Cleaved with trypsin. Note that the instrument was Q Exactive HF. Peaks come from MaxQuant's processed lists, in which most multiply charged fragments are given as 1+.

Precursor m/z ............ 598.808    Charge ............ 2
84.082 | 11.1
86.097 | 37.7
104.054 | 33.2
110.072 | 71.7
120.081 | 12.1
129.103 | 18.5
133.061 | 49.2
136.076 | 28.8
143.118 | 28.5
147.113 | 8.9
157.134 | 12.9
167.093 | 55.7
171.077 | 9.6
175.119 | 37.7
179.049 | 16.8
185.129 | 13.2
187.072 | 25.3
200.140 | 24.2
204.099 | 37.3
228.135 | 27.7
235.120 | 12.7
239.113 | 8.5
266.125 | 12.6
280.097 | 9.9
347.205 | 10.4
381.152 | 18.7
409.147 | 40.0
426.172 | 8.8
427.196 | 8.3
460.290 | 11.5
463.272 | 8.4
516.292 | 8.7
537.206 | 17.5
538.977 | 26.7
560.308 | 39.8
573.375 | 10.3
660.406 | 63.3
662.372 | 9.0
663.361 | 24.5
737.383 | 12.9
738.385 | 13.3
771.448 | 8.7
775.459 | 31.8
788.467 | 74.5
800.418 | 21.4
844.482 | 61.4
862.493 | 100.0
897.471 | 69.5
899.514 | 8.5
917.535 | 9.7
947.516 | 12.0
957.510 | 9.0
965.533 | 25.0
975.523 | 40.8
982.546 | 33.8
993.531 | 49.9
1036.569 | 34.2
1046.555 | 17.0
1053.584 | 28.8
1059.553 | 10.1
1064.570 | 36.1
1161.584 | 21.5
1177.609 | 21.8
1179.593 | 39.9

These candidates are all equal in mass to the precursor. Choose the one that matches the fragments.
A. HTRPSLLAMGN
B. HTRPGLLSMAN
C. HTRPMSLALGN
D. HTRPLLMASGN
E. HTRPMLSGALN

HTRPGLLSMAN (B).

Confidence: 0.99
Annotated peaks: 133.061 y_1 +N; 204.099 y_2 +A; 1059.553 y_10; 239.113 b_2 +HT; 662.372 b_6; 775.459 b_7 +L; 862.493 b_8 +S; 993.531 b_9 +M; 1064.570 b_10 +A; 187.072 y_2-NH3; 844.482 b_8-H2O; 975.523 b_9-H2O; 1046.555 b_10-H2O; 965.533 a_9; 1036.569 a_10; 86.097 immonium L/I; 104.054 immonium M; 110.072 immonium H